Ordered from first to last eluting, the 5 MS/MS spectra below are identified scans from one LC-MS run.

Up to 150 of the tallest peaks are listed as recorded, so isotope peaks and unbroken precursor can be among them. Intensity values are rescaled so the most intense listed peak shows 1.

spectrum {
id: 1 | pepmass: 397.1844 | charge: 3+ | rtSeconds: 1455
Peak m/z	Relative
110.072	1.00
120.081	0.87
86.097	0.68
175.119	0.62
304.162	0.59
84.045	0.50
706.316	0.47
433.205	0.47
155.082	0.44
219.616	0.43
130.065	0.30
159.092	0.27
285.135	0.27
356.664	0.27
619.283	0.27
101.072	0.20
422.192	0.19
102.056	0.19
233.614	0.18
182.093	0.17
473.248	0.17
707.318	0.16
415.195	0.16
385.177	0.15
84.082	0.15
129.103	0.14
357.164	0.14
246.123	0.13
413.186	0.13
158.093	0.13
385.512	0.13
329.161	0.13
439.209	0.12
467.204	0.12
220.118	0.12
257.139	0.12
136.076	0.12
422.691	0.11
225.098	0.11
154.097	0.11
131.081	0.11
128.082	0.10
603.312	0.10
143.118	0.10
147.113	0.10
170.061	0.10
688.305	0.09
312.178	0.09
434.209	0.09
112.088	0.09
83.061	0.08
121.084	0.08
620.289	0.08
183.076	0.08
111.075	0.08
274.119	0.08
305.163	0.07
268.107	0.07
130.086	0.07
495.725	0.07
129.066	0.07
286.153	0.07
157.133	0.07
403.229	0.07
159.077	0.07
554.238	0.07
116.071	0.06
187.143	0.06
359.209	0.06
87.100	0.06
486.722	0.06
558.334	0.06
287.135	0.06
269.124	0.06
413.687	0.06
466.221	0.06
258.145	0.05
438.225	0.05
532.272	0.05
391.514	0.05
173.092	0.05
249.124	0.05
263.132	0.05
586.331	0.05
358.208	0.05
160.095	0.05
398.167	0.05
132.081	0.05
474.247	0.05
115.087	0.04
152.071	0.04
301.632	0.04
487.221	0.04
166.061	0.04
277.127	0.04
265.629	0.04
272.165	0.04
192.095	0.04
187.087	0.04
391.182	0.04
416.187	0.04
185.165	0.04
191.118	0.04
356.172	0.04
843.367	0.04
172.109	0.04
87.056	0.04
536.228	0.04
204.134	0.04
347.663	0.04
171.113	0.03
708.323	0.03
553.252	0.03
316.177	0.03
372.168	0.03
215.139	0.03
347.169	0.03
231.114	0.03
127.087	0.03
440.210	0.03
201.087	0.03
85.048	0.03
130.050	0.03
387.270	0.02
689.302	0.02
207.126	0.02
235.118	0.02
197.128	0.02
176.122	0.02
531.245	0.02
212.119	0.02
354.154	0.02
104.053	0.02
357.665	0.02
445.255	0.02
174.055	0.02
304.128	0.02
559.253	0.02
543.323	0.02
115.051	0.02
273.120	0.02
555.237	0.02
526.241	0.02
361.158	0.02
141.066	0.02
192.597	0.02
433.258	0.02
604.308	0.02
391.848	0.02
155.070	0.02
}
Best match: QAFHSWEER
Certainty: 0.99
Also possible: n/a
Molecular formula: C53H72N16O16 | Backbone bonds with an ion: 8 of 8 | Protein: Glycerol-3-phosphate cytidylyltransferase (Pden_5025, A1BC41) | Protein positions: 47-55 | Order taken from the database: none
Interpreted peaks: 84.045 immonium E-H2O | 85.048 immonium E-H2O+i | 101.072 a1 | 102.056 immonium E | 110.072 immonium H | 111.075 immonium H+i | 112.088 immonium R-NH3 | 120.081 immonium F | 121.084 immonium F+i | 158.093 y1-NH3 | 159.092 immonium W | 160.095 immonium W+i | 172.109 a2 | 175.119 y1 | 176.122 y1+i | 182.093 b2-H2O | 183.076 b2-NH3 | 225.098 HS internal | 233.614 b4-H2O^2 | 246.123 SW-CO internal | 257.139 FH-CO internal | 274.119 SW internal | 277.127 b5-H2O^2 | 285.135 FH internal | 286.153 y2-H2O | 287.135 y2-NH3 | 301.632 y4-NH3^2 | 304.162 y2 | 305.163 y2+i | 329.161 b3-H2O | 347.169 b3 | 354.154 FHS-H2O internal | 356.172 AFH internal | 372.168 FHS internal | 391.182 prec-H2O^3 | 391.514 prec-H2O^3+i | 391.848 prec-H2O^3+2i | 413.186 y6-H2O^2 | 413.687 y6-H2O^2+i | 415.195 y3-H2O | 422.192 y6^2 | 422.691 y6^2+i | 433.205 y3 | 434.209 y3+i | 466.221 b4-H2O | 467.204 b4-NH3 | 486.722 y7-H2O^2 | 487.221 y7-H2O^2+i | 495.725 y7^2 | 531.245 y8^2 | 553.252 b5-H2O | 554.238 b5-NH3 | 555.237 b5-NH3+i | 619.283 y4 | 620.289 y4+i | 688.305 y5-H2O | 706.316 y5 | 707.318 y5+i | 708.323 y5+2i | 843.367 y6

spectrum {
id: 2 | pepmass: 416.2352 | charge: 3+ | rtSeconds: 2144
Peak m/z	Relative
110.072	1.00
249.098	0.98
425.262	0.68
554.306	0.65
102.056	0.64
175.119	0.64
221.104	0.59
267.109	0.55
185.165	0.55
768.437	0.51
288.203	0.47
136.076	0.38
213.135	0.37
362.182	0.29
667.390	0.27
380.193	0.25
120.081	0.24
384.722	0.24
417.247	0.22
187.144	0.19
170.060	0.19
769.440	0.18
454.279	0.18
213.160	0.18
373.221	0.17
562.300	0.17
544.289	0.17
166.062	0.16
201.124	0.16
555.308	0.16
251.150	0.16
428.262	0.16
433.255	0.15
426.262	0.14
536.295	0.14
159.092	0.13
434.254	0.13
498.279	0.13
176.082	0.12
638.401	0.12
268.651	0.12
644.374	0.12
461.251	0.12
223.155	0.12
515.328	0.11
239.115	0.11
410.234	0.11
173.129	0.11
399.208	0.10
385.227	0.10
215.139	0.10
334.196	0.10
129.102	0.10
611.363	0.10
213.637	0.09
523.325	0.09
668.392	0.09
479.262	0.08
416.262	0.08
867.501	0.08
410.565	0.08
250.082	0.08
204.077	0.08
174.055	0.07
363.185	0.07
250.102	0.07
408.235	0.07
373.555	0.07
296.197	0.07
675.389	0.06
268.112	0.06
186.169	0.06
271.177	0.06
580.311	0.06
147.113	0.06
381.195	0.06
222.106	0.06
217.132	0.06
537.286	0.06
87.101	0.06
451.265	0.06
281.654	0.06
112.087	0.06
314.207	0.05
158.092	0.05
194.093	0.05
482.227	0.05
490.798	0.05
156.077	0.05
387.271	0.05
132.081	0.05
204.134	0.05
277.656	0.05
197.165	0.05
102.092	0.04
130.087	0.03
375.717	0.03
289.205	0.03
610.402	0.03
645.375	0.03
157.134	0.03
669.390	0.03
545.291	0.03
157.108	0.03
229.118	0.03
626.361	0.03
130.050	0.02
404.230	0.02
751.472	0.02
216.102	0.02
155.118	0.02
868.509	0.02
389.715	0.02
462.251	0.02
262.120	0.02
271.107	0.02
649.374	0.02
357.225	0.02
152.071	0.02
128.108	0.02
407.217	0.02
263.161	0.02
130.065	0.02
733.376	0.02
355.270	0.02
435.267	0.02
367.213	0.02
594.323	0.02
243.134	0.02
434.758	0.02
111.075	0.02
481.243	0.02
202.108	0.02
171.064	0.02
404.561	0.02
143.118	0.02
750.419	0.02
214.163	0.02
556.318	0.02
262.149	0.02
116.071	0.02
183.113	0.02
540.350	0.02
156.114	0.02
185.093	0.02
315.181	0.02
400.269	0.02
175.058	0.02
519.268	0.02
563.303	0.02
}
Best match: EHLVTLEHLR
Certainty: 0.99
Also possible: n/a
Molecular formula: C55H91N17O16 | Backbone bonds with an ion: 9 of 9 | Protein: Protein translocase subunit SecA (secA, A1B592) | Protein positions: 771-780 | Order taken from the database: none
Interpreted peaks: 102.056 a1 | 110.072 immonium H | 111.075 immonium H+i | 112.087 immonium R-NH3 | 157.108 y1-H2O | 158.092 y1-NH3 | 173.129 VT-CO internal | 175.119 y1 | 183.113 VT-H2O internal | 185.165 LV-CO internal | 186.169 LV-CO internal+i | 187.144 TL-CO internal | 201.124 VT internal | 213.135 y3^2 | 213.160 LV internal | 213.637 y3^2+i | 214.163 LV internal+i | 215.139 TL internal | 223.155 HL-CO internal | 239.115 a2 | 243.134 LE internal | 249.098 b2-H2O | 250.102 b2-H2O+i | 251.150 HL internal | 267.109 b2 | 268.112 b2+i | 268.651 y4-H2O^2 | 271.177 y2-NH3 | 277.656 y4^2 | 281.654 b5-H2O^2 | 288.203 y2 | 289.205 y2+i | 296.197 LVT-H2O internal | 314.207 LVT internal | 334.196 y5^2 | 362.182 b3-H2O | 363.185 b3-H2O+i | 373.221 y9^3 | 373.555 y9^3+i | 375.717 y6-H2O^2 | 380.193 b3 | 381.195 b3+i | 384.722 y6^2 | 385.227 y6^2+i | 408.235 y3-NH3 | 410.234 prec-H2O^3 | 410.565 prec-H2O^3+i | 425.262 y3 | 426.262 y3+i | 451.265 a4 | 461.251 b4-H2O | 462.251 b4-H2O+i | 479.262 b4 | 481.243 TLEH internal | 490.798 y8^2 | 536.295 y4-H2O | 554.306 y4 | 555.308 y4+i | 562.300 b5-H2O | 563.303 b5-H2O+i | 580.311 b5 | 649.374 y5-H2O | 667.390 y5 | 668.392 y5+i | 669.390 y5+2i | 675.389 b6-H2O | 750.419 y6-H2O | 768.437 y6 | 769.440 y6+i | 867.501 y7 | 868.509 y7+i

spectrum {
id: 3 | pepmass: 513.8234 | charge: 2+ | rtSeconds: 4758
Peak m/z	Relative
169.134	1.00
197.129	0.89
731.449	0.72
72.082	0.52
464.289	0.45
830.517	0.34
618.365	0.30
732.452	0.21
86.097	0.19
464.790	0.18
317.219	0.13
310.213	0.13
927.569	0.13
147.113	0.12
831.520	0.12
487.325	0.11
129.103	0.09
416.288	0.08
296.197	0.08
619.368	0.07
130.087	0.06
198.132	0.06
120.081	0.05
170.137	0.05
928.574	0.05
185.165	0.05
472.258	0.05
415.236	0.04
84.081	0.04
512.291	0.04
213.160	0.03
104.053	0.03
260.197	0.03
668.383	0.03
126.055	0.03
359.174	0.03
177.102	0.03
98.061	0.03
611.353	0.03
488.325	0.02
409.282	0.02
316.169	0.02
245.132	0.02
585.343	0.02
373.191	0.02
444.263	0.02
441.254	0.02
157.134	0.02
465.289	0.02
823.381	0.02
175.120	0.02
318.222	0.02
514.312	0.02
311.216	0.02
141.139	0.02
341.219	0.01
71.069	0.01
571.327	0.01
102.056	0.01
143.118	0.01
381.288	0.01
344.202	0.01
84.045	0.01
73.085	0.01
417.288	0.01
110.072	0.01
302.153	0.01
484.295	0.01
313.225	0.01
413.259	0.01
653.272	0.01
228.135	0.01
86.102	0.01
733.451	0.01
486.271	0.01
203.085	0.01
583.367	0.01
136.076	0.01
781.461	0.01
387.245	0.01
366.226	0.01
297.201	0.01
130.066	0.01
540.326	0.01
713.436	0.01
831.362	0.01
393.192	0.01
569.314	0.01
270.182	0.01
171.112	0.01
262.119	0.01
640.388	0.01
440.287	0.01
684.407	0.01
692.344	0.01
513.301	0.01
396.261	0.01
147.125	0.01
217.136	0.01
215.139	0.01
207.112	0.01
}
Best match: VPVIMAVGLK
Certainty: 0.99
Also possible: n/a
Molecular formula: C48H87N11O11S | Backbone bonds with an ion: 9 of 9 | Protein: Threonine--tRNA ligase (thrS, A1B0M2) | Protein positions: 600-609 | Order taken from the database: none
Interpreted peaks: 72.082 immonium V | 73.085 immonium V+i | 84.081 immonium K-NH3 | 86.097 immonium L/I | 104.053 immonium M | 129.103 y1-H2O | 130.087 y1-NH3 | 143.118 AV-CO internal | 147.113 y1 | 169.134 a2 | 170.137 a2+i | 171.112 AV internal | 185.165 VI-CO internal | 197.129 b2 | 198.132 b2+i | 203.085 MA internal | 213.160 VI internal | 217.136 IM-CO internal | 228.135 AVG internal | 245.132 IM internal | 260.197 y2 | 270.182 VGL internal | 296.197 b3 | 297.201 b3+i | 302.153 MAV internal | 310.213 PVI internal | 311.216 PVI internal+i | 316.169 IMA internal | 317.219 y3 | 318.222 y3+i | 341.219 AVGL internal | 344.202 VIM internal | 359.174 MAVG internal | 366.226 y7^2 | 381.288 a4 | 409.282 b4 | 415.236 VIMA internal | 416.288 y4 | 417.288 y4+i | 441.254 PVIM internal | 464.289 y9^2 | 464.790 y9^2+i | 465.289 y9^2+2i | 487.325 y5 | 488.325 y5+i | 512.291 PVIMA internal | 540.326 b5 | 583.367 a6 | 611.353 b6 | 618.365 y6 | 619.368 y6+i | 731.449 y7 | 732.452 y7+i | 733.451 y7+2i | 830.517 y8 | 831.520 y8+i | 927.569 y9 | 928.574 y9+i

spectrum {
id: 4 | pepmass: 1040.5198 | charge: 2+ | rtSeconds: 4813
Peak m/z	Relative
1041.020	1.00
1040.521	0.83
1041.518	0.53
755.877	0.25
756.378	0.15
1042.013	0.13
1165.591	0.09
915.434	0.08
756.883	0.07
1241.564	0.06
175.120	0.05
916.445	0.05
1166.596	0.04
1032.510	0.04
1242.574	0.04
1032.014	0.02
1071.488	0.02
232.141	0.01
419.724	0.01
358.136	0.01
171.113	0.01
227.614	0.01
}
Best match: LVNAGDIRPNDEFYMLGR
Certainty: 0.90
Also possible: n/a
Molecular formula: C91H142N26O28S | Backbone bonds with an ion: 5 of 17 | Protein: Uncharacterized peroxidase-related enzyme (Pden_3877, A1B8U9) | Protein positions: 182-199 | Order taken from the database: L1-D6, I7-R8, P9-D11, E12-L16
Interpreted peaks: 171.113 LG internal | 175.120 y1 | 232.141 y2 | 358.136 NAGD internal | 755.877 y12^2 | 756.378 y12^2+i | 756.883 y12^2+2i | 915.434 y7 | 916.445 y7+i | 1032.014 prec-NH3^2 | 1032.510 prec-NH3^2+i | 1040.521 prec^2 | 1041.020 prec^2+i | 1041.518 prec^2+2i | 1042.013 prec^2+3i | 1165.591 b11 | 1166.596 b11+i | 1241.564 y10 | 1242.574 y10+i

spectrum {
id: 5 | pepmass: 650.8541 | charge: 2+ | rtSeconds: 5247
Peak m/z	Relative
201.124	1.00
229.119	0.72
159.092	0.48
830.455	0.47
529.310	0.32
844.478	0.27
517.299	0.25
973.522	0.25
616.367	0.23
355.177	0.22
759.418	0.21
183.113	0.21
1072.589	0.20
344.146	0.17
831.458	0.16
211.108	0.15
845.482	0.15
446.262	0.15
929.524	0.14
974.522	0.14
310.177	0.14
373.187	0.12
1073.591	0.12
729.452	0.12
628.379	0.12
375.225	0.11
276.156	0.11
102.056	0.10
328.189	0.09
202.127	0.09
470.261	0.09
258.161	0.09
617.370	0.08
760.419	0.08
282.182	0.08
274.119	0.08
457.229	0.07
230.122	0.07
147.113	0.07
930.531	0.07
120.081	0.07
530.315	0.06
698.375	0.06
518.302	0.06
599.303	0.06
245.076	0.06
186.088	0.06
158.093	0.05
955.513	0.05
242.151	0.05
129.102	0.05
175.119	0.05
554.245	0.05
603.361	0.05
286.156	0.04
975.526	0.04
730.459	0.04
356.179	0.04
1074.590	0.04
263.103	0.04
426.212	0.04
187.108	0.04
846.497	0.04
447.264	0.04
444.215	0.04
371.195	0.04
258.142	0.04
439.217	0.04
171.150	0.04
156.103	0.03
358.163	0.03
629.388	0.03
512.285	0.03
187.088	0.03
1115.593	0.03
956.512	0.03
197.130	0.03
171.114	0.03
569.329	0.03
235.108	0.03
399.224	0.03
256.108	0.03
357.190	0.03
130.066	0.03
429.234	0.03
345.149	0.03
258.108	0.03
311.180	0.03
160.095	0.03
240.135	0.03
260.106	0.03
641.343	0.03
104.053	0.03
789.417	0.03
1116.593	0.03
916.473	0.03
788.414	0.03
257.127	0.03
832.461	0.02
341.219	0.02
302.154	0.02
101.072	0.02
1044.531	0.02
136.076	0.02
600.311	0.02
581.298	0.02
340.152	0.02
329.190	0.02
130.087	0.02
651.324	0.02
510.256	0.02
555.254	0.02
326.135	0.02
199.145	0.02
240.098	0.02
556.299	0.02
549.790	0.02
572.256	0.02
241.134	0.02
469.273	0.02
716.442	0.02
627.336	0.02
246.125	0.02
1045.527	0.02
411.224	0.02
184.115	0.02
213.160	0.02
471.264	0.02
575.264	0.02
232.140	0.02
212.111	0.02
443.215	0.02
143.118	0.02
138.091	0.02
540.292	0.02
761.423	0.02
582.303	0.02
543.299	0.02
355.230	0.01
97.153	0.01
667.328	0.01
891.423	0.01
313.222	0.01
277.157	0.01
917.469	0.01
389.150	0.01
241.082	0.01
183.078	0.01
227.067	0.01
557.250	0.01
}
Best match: EVVEDIVAAVEK
Certainty: 0.99
Also possible: n/a
Molecular formula: C57H97N13O21 | Backbone bonds with an ion: 10 of 11 | Protein: Phosphoglucosamine mutase (glmM, A1AZG3) | Protein positions: 434-445 | Order taken from the database: E1-V2
Interpreted peaks: 102.056 a1 | 129.102 y1-H2O | 130.087 y1-NH3 | 143.118 VA-CO internal | 147.113 y1 | 171.114 VA internal | 171.150 VV-CO internal | 199.145 VV internal | 201.124 a2 | 202.127 a2+i | 211.108 b2-H2O | 212.111 b2-H2O+i | 213.160 IV internal | 227.067 ED-H2O internal | 229.119 b2 | 230.122 b2+i | 242.151 VAA internal | 245.076 ED internal | 276.156 y2 | 277.157 y2+i | 310.177 b3-H2O | 311.180 b3-H2O+i | 326.135 VED-H2O internal | 328.189 b3 | 329.190 b3+i | 340.152 EDI-H2O internal | 341.219 VAAV internal | 344.146 VED internal | 345.149 VED internal+i | 358.163 EDI internal | 371.195 AAVE internal | 375.225 y3 | 399.224 DIVA internal | 429.234 y4-NH3 | 439.217 b4-H2O | 443.215 VVED internal | 446.262 y4 | 447.264 y4+i | 457.229 b4 | 517.299 y5 | 518.302 y5+i | 554.245 b5-H2O | 555.254 b5-H2O+i | 572.256 b5 | 616.367 y6 | 617.370 y6+i | 667.328 b6-H2O | 729.452 y7 | 730.459 y7+i | 844.478 y8 | 845.482 y8+i | 955.513 y9-H2O | 956.512 y9-H2O+i | 973.522 y9 | 974.522 y9+i | 975.526 y9+2i | 1072.589 y10 | 1073.591 y10+i | 1074.590 y10+2i

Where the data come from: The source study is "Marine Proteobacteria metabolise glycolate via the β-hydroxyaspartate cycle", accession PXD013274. The sample derives from Paracoccus denitrificans PD1222. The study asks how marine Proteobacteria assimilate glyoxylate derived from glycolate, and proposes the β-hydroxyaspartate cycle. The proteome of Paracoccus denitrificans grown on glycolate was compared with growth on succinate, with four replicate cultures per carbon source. Sample conditions: strain: PD1222; material: cells; time: mid-exponential phase; extract: SDS lysate, tryptic peptides (SP3). The proteins had been digested by trypsin. For these measurements the instrument was Q Exactive.